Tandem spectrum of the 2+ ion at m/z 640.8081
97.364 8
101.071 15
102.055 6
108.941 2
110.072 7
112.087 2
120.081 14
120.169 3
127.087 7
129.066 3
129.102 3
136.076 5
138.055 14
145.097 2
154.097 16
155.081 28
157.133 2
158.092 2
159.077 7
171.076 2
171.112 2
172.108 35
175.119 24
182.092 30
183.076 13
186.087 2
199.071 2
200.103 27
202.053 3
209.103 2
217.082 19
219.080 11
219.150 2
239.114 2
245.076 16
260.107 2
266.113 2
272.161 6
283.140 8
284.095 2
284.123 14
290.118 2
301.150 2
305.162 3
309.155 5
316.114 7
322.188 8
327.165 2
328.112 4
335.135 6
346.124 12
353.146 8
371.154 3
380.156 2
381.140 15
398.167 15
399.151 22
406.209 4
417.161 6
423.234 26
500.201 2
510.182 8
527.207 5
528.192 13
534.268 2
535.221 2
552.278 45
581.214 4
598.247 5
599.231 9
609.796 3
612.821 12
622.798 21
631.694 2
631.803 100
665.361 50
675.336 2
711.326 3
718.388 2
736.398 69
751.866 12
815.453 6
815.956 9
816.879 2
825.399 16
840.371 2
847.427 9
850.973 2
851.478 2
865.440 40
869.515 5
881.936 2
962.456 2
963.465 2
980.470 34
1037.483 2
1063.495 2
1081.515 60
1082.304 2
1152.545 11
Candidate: QATDEALETFR
Assignment confidence: confident
Modifications: none | Calculated monoisotopic mass: 1279.6044 Da | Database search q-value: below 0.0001 | Neutral mass: 1279.602 Da | Order not shown by the fragments: none
Fragment annotation:
101.07  a1
102.06  imm(E)
112.09  imm(R-17)
120.08  imm(F)
158.09  y1-17
172.11  a2
175.12  y1
182.09  b2-18
183.08  b2-17
199.07  internal-TD-18
200.10  b2
217.08  internal-TD
245.08  internal-DE
283.14  b3-18
284.12  b3-17
301.15  b3
305.16  y2-17
316.11  internal-DEA
322.19  y2
328.11  internal-TDE-18
346.12  internal-TDE
398.17  b4-18
399.15  b4-17
406.21  y3-17
417.16  internal-ATDE
423.23  y3
527.21  b5-18
528.19  b5-17
534.27  y4-18
552.28  y4
598.25  b6-18
599.23  b6-17
631.80  precursor-18(2+)
665.36  y5
711.33  b7-18
718.39  y6-18
736.40  y6
840.37  b8-18
847.43  y7-18
865.44  y7
962.46  y8-18
963.47  y8-18 13C
980.47  y8
1063.50  y9-18
1081.52  y9
1152.55  y10

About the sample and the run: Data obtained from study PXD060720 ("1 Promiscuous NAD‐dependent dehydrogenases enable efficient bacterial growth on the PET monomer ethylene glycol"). Source organism: Paracoccus denitrificans SD1. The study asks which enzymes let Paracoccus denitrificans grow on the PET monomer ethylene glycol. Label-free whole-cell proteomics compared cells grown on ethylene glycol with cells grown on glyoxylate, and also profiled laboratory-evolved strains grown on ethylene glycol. Conditions of this sample: material: cells. The protease here was trypsin. Run on Orbitrap Exploris 480, fragmented with HCD.